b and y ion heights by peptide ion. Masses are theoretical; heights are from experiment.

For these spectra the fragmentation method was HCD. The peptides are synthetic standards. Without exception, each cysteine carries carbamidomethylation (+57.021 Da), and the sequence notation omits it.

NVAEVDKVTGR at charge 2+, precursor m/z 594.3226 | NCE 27
175.119|0.02 y(1)
214.119|0.39 b(2)
232.140|0.02 y(2)
280.679|0.01 y(5) 2+
285.156|0.16 b(3)
333.188|0.09 y(3)
338.193|0.01 y(6) 2+
387.727|0.04 y(7) 2+
414.198|0.15 b(4)
432.257|0.10 y(4)
452.248|0.08 y(8) 2+
478.756|0.01 b(9) 2+
487.767|0.67 y(9) 2+
513.267|0.03 b(5)
537.301|0.15 y(10) 2+
560.352|0.19 y(5)
628.294|0.03 b(6)
675.378|0.31 y(6)
774.447|0.32 y(7)
855.457|0.03 b(8)
903.489|0.40 y(8)
956.505|0.04 b(9)
974.527|1.00 y(9)
1073.595|0.01 y(10)

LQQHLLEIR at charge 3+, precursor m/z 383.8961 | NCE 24
175.119|0.19 y(1)
242.150|0.23 b(2)
254.137|0.07 b(4) 2+
265.668|0.01 y(4) 2+
288.203|0.82 y(2)
310.679|0.05 b(5) 2+
322.211|0.02 y(5) 2+
367.221|0.01 b(6) 2+
370.208|0.05 b(3)
390.740|0.54 y(6) 2+
417.246|0.65 y(3)
431.743|0.01 b(7) 2+
454.769|0.20 y(7) 2+
488.285|0.01 b(8) 2+
507.267|0.23 b(4)
518.799|0.40 y(8) 2+
530.330|1.00 y(4)
620.352|0.06 b(5)
643.414|0.58 y(5)
733.436|0.01 b(6)
780.473|0.25 y(6)
862.478|0.01 b(7)
908.531|0.01 y(7)

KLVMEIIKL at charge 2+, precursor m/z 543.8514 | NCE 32
132.102|0.28 y(1)
242.186|0.48 b(2)
260.197|1.00 y(2)
341.255|0.17 b(3)
373.281|0.20 y(3)
472.295|0.06 b(4)
486.365|0.08 y(4)
601.338|0.28 b(5)
615.408|0.08 y(5)
714.422|0.96 b(6)
746.448|0.27 y(6)
827.506|0.80 b(7)
845.516|0.73 y(7)
958.601|0.39 y(8)

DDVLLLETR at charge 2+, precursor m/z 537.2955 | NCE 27
175.119|0.03 y(1)
231.061|0.24 b(2)
276.167|0.17 y(2)
316.192|0.01 y(5) 2+
330.130|0.69 b(3)
372.734|0.02 y(6) 2+
405.209|0.23 y(3)
422.269|0.02 y(7) 2+
443.214|0.29 b(4)
518.293|0.71 y(4)
556.298|0.11 b(5)
631.377|1.00 y(5)
669.382|0.02 b(6)
744.461|0.95 y(6)
798.424|0.01 b(7)
843.530|0.13 y(7)

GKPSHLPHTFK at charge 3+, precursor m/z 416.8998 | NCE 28
147.113|0.07 y(1)
186.124|0.31 b(2)
254.137|0.04 b(5) 2+
294.181|0.05 y(2)
310.679|0.04 b(6) 2+
315.174|0.09 y(5) 2+
395.229|0.07 y(3)
440.245|0.15 y(7) 2+
483.761|0.14 y(8) 2+
507.267|0.12 b(5)
532.288|1.00 y(4)
629.341|0.41 y(5)
742.425|0.10 y(6)

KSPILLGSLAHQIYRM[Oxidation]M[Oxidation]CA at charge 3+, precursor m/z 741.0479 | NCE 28
157.097|0.05 b(3) 2+
216.134|0.53 b(2)
250.086|0.09 y(2)
539.355|0.07 b(5)
559.340|0.20 b(11) 2+
621.265|0.17 y(9) 2+
623.369|0.32 b(12) 2+
679.911|0.10 b(13) 2+
700.258|0.09 y(5)
713.325|0.07 y(11) 2+
785.352|0.56 y(13) 2+
841.894|0.69 y(14) 2+
863.321|0.22 y(6)
898.436|0.81 y(15) 2+
954.978|0.21 y(16) 2+
976.405|0.24 y(7)
980.614|0.15 b(10)
1003.505|1.00 y(17) 2+
1047.021|0.60 y(18) 2+
1104.464|0.17 y(8)

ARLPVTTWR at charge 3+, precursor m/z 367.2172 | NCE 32
171.118|0.01 b(3) 2+
175.119|0.18 y(1)
219.645|0.02 b(4) 2+
228.146|0.24 b(2)
231.627|0.01 y(3) 2+
319.703|0.01 b(6) 2+
341.230|1.00 b(3)
361.198|0.19 y(2)
438.282|0.03 b(4)
462.246|0.26 y(3)
537.351|0.17 b(5)
563.294|0.47 y(4)
638.398|0.01 b(6)
662.362|0.02 y(5)

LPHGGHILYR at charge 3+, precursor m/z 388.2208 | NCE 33
175.119|0.92 y(1)
211.144|0.06 b(2)
338.182|0.46 y(2)
351.208|0.20 y(5) 2+
408.230|0.26 y(7) 2+
451.266|1.00 y(3)
476.759|0.83 y(8) 2+
564.350|0.54 y(4)
599.305|0.06 b(6)
701.409|0.08 y(5)
758.431|0.22 y(6)
815.452|0.90 y(7)

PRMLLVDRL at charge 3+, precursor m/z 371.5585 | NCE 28
132.102|0.06 y(1)
193.104|0.12 b(3) 2+
249.646|0.06 b(4) 2+
251.653|0.03 y(4) 2+
254.161|0.22 b(2)
288.203|0.19 y(2)
306.189|0.01 b(5) 2+
308.195|0.01 y(5) 2+
385.202|0.26 b(3)
403.230|0.48 y(3)
498.286|0.72 b(4)
502.298|1.00 y(4)
508.308|0.03 y(8) 2+
611.370|0.29 b(5)
615.382|0.24 y(5)
728.466|0.02 y(6)

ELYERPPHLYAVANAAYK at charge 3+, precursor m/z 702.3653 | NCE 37
147.113|1.00 y(1)
243.134|0.58 b(2)
310.176|0.97 y(2)
346.174|0.06 b(5) 2+
381.213|0.43 y(3)
394.701|0.36 b(6) 2+
406.197|0.06 b(3)
443.227|0.10 b(7) 2+
452.250|0.31 y(4)
511.756|0.85 b(8) 2+
566.293|0.26 y(5)
568.298|0.49 b(9) 2+
637.330|0.55 y(6)
649.830|0.50 b(10) 2+
685.349|0.90 b(11) 2+
691.341|0.56 b(5)
707.878|0.12 y(13) 2+
734.883|0.28 b(12) 2+
736.399|0.39 y(7)
770.401|0.32 b(13) 2+
788.394|0.11 b(6)
807.436|0.49 y(8)
827.423|0.25 b(14) 2+
850.449|0.14 y(15) 2+
862.941|0.08 b(15) 2+
885.446|0.04 b(7)
931.981|0.25 y(16) 2+
970.499|0.54 y(9)
988.523|0.06 y(17) 2+
1022.505|0.45 b(8)
1083.583|0.14 y(10)
1135.589|0.13 b(9)
1220.642|0.04 y(11)
1298.653|0.05 b(10)
1414.748|0.05 y(13)

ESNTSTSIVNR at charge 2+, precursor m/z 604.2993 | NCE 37
175.119|0.24 y(1)
217.082|0.08 b(2)
289.162|0.23 y(2)
294.677|0.01 y(5) 2+
331.125|0.03 b(3)
388.230|0.43 y(3)
432.173|0.03 b(4)
501.314|0.26 y(4)
588.346|0.67 y(5)
689.394|0.81 y(6)
776.426|1.00 y(7)
877.474|0.38 y(8)
991.517|0.16 y(9)
1078.549|0.03 y(10)

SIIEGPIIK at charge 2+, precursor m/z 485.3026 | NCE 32
147.113|0.07 y(1)
201.123|0.51 b(2)
260.197|0.12 y(2)
314.207|0.05 b(3)
373.281|0.01 y(3)
385.245|0.08 y(7) 2+
443.250|0.01 b(4)
470.334|0.10 y(4)
527.355|0.59 y(5)
656.398|0.59 y(6)
769.482|1.00 y(7)
882.566|0.01 y(8)

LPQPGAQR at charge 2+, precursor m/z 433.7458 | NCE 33
175.119|0.10 y(1)
211.144|0.07 b(2)
264.648|0.04 y(5) 2+
303.178|0.02 y(2)
328.677|0.01 y(6) 2+
339.203|0.04 b(3)
374.215|0.01 y(3)
377.204|0.31 y(7) 2+
431.236|0.07 y(4)
528.289|1.00 y(5)
656.347|0.16 y(6)
753.400|0.07 y(7)